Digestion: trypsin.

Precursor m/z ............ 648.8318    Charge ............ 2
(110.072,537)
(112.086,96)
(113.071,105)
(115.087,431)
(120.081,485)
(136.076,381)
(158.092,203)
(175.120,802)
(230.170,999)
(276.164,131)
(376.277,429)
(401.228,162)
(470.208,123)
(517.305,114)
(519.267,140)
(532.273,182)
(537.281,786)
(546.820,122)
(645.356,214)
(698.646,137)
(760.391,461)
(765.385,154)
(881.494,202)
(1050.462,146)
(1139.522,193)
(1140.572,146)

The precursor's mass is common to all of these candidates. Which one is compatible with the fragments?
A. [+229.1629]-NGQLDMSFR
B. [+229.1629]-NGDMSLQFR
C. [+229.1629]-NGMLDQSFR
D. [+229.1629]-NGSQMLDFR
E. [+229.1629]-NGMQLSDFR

Answer: C
Matched b and y ions: 2 for A, 2 for B, 7 for C, 2 for D and 4 for E.

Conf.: almost certain, 99%
Identified fragments:
* 230.170 = tag ion
* 175.120 = y1
* 537.281 = y4
* 120.081 = immonium F
* 760.391 = b5
* 645.356 = b4
* 158.092 = y1-17
* 532.273 = b3
* 401.228 = b2
* 765.385 = y6
* 519.267 = y4-18
* 112.086 = immonium R-17